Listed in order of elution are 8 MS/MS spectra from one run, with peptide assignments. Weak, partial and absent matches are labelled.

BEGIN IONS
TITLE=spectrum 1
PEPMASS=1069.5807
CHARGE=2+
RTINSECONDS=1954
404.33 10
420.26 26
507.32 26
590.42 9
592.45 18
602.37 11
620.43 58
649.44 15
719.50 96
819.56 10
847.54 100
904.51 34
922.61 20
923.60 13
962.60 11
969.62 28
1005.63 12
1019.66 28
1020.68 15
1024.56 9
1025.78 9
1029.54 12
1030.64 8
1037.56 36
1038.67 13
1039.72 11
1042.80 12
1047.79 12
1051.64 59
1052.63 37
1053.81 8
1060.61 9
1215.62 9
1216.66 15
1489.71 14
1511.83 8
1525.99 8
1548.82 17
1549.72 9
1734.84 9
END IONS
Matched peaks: y3 +PTK(tmtpro) (649.44) | y6 +GSE (922.61) | y7 +D (1037.56) | y12 (1548.82) | y13 +W (1734.84) | b1 +(tmtpro)-V (404.33) | b2 +W (590.42) | b8 (1216.66) | b11 +GSE (1489.71) | y5-18 (847.54) | y6-18 (904.51) | parent-18(2+) (1060.61) | y6+i (923.60) | y7+i (1038.67) | y12+i (1549.72)
Sequence: (tmtpro)-VWPN(deam)VEADGSEPTK(tmtpro) [moderate]; alternatively (tmtpro)-VWPNVEADGSEPTK(tmtpro) isolated at M+1 [very low]
The extra dalton could be deamidation or an isotope peak.

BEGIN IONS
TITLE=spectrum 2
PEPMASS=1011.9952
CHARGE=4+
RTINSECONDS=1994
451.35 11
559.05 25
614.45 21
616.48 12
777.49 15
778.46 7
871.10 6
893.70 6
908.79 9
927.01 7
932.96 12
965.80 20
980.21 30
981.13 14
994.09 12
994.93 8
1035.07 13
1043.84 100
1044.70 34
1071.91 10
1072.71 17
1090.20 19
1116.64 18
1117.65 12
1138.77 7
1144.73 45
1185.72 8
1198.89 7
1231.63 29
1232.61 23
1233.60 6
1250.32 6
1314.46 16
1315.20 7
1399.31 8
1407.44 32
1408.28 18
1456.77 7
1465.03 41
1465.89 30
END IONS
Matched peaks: y1 +K(tmtpro) (451.35) | y2 +Y (614.45) | y3 +Y (777.49) | y6 +PNQ (1116.64) | y6(2+) (559.05) | y7 +D (1231.63) | y14(2+) (980.21) | y27(3+) (1071.91) | b15(2+) (908.79) | b16(2+) +N(deam) (965.80) | b18(2+) +GV (1043.84) | b19(2+) +G (1072.71) | b21(2+) +PE (1185.72) | b22(2+) +E (1250.32) | b23(2+) +E (1314.46) | b25(2+) +SV (1407.44) | b26(2+) +D (1465.03) | b18-18(2+) (1035.07) | y7(2+) or b3-17 (616.48) | y3+i (778.46) | y6+i (1117.65) | y7+i (1232.61)
Sequence: (tmtpro)-QLSQATAAATNHTTDN(deam)GVGPEEESVDPNQYYK(tmtpro) [very low]; alternatively (tmtpro)-Q(deam)LSQATAAATNHTTDNGVGPEEESVDPNQYYK(tmtpro) [very low]; alternatively (tmtpro)-QLSQATAAATN(deam)HTTDNGVGPEEESVDPNQYYK(tmtpro) [very low]; alternatively (tmtpro)-QLSQ(deam)ATAAATNHTTDNGVGPEEESVDPNQYYK(tmtpro) [very low]
Positional isomers that this scan does not fully resolve.

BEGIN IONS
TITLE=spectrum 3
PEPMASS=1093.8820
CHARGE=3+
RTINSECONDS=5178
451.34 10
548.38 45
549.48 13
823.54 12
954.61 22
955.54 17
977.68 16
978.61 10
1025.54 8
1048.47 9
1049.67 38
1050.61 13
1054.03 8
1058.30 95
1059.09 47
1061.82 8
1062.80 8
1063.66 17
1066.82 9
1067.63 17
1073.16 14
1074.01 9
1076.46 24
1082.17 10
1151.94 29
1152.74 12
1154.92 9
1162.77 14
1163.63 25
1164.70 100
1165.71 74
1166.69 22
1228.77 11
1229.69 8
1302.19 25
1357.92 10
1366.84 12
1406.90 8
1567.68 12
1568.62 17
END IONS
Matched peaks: y1 +K(tmtpro) (451.34) | y2 +P (548.38) | y6 (977.68) | y7 +A (1048.47) | y8 +N (1162.77) | y17(2+) (1058.30) | y19(2+) +PL (1163.63) | b4 (823.54) | b5 +M (954.61) | b7 +PL (1164.70) | b18(2+) (1151.94) | b22(2+) (1366.84) | y17-18(2+) (1049.67) | b20-18(2+) (1228.77) | b22-18(2+) (1357.92) | y2+i (549.48) | y6+i (978.61) | b7+i (1165.71)
Sequence: (tmtpro)-LLEYMPLPPEEAEN(deam)GENAGNEEPK(tmtpro) [low]; alternatively (tmtpro)-LLEYMPLPPEEAENGEN(deam)AGNEEPK(tmtpro) [very low]
Positional isomers that this scan does not fully resolve.

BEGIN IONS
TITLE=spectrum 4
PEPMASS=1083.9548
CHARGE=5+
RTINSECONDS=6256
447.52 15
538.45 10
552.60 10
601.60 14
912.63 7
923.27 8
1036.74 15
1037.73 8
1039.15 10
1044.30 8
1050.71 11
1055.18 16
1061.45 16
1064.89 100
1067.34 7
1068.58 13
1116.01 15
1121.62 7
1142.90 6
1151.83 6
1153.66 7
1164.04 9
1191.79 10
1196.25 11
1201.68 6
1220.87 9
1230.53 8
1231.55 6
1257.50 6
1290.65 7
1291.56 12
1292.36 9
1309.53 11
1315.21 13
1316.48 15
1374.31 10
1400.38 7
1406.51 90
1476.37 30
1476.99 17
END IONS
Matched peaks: none made
Sequence: no confident match

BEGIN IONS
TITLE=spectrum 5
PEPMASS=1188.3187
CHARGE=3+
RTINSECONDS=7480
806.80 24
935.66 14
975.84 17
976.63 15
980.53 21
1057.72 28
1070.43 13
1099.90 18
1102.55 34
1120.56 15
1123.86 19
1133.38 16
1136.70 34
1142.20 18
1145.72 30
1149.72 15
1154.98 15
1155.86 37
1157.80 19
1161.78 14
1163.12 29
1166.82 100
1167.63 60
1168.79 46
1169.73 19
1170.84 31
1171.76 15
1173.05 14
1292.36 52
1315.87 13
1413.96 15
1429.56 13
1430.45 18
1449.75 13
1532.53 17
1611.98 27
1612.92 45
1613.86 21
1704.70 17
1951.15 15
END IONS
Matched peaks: y9 (935.66) | y12 +PFK(tmtpro) (1611.98) | y12(2+) (806.80) | y16(2+) (975.84) | b6 (980.53) | b7 +W (1166.82) | b10 +PSV (1449.75) | b11 +Y (1612.92) | b15 (1951.15) | b7+i (1167.63) | b11+i (1613.86)
Sequence: (tmtpro)-M(ox)AVDQDWPSVYPVAAPFK(tmtpro)PSAVPLPVR isolated at M+1 [high]
Theoretical neutral mass: 3560.9351 Da
Cleavages seen: 6 of 26

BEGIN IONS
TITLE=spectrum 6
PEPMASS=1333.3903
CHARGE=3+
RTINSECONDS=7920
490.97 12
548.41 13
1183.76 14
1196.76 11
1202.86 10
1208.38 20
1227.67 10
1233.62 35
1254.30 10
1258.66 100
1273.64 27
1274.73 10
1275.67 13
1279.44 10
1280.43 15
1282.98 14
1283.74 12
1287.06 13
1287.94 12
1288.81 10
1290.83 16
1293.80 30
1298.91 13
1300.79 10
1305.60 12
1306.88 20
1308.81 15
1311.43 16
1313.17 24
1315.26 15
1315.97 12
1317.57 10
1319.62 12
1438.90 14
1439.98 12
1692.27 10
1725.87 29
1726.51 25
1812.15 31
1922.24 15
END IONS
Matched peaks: y2 +PK(tmtpro) (548.41) | y3(2+) +K(tmtpro) (490.97) | y5 +TD (1196.76) | y7 +IE (1438.90) | y31(3+) (1208.38) | b25(2+) (1280.43) | y6-17 (1308.81) | y7+i (1439.98)
Sequence: (tmtpro)-APGFGGFGSSAVSGGSTAAMITETIIETDK(tmtpro)PK(tmtpro) isolated at M+1 [low]

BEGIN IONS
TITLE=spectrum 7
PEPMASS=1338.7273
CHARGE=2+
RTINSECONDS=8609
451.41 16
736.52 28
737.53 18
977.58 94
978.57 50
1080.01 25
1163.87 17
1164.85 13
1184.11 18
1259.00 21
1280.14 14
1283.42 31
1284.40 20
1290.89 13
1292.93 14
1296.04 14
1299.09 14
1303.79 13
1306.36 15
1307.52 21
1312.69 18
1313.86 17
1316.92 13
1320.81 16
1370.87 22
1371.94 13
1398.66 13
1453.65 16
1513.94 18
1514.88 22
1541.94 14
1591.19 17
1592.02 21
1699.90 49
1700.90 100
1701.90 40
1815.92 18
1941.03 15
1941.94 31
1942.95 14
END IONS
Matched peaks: y1 +K(tmtpro) (451.41) | y3 +WV (736.52) | y7 (1163.87) | y11 (1699.90) | b6 (977.58) | b10 (1513.94) | b14 (1941.03) | b6+i (978.57) | y7+i (1164.85)
Sequence: (tmtpro)-DLESIDPEFYNSLIWVK(tmtpro) [low]

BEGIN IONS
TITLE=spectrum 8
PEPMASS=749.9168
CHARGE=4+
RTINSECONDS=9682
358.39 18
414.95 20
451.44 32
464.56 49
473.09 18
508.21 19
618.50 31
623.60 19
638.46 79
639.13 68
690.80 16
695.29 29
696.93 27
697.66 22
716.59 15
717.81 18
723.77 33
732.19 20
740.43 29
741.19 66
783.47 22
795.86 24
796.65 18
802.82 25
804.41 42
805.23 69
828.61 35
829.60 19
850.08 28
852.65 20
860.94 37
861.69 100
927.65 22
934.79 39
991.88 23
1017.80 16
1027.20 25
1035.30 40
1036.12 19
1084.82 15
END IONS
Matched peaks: y1 +K(tmtpro) (451.44) | y5(2+) (473.09) | y9(2+) (696.93) | y10(2+) +S (740.43) | y11(2+) +Q (804.41) | y12(2+) +L (860.94) | y13(2+) +F (934.79) | y14(2+) +N (991.88) | y15(2+) +S (1035.30) | y15(3+) (690.80) | y16(2+) +V (1084.82) | y16(3+) (723.77) | b3 +(tmtpro)-VVD (618.50) | b5 +PI (828.61) | b6 +V (927.65) | b10(2+) (695.29) | b12(2+) +QS (802.82) | b16-18(2+) (1017.80) | y8(2+) or y13(3+) (623.60) | b5+i (829.60)
Sequence: (tmtpro)-VVDPIVSNFLQSFETAIEHNK(tmtpro) isolated at M+1 [moderate]; alternatively (tmtpro)-VVDPIVSN(deam)FLQSFETAIEHNK(tmtpro) [very low]
The extra dalton could be deamidation or an isotope peak.

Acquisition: Sampled organism(s): Homo sapiens. Trypsin digestion with RapiGest, TMTpro 16plex labelling, C18 SPE, Accucore150 column 180 min gradient, Orbitrap Fusion Lumos, MS3 TMT with real-time search. The sample: strain: HEK293T; material: cultured cells; extract: AHA-labelled newly synthesized proteins, streptavidin enrichment. The enzyme used for digestion was trypsin. Instrument and fragmentation method: Orbitrap Fusion Lumos, CID. MS2 resolution: low (0.5 m/z tolerance).